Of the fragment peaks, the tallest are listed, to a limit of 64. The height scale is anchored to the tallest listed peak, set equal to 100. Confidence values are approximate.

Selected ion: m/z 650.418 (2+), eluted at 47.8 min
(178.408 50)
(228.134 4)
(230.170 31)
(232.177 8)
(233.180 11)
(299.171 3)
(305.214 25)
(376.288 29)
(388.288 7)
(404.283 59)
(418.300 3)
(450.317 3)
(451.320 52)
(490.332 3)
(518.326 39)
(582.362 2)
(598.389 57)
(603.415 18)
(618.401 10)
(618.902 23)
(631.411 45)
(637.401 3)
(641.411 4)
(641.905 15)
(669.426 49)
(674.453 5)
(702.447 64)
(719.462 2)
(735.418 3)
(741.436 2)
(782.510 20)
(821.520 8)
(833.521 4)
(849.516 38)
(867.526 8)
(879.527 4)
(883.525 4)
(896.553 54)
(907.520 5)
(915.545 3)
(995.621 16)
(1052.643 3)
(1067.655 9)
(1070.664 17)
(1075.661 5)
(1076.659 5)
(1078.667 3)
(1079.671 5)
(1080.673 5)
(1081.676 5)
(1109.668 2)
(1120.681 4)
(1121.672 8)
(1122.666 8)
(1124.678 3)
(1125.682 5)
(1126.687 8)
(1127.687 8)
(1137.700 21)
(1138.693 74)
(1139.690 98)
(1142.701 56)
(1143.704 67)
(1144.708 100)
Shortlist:
- [TMTpro]-VAGVAFK[TMTpro] 0.80
- something else 0.20
Assignments: {"y1": 451.320, "y2": 598.389, "y3": 669.426, "y6": 896.553, "b1": 404.283, "b4": 631.411, "b5": 702.447, "b6": 849.516, "y6-NH3": 879.527, "a1": 376.288, "a4": 603.415, "a5": 674.453, "a6": 821.520, "precursor-H2O 2+": 641.411, "precursor-NH3 2+": 641.905, "AGV internal": 228.134, "AGVA internal": 299.171, "intact tag": 305.214}

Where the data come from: The analysed material came from Homo sapiens. Sample details: strain: HCT116; material: cell lysate; extract: soluble fraction after 48-58 °C heat gradient; multiplexed treatments: water control, O-acetyl-ADP-ribose, ADP-ribose, nicotinamide, NAD, AMP (1 mM each). Digested with trypsin. Mass spectrometer Orbitrap Fusion Lumos, fragmentation HCD.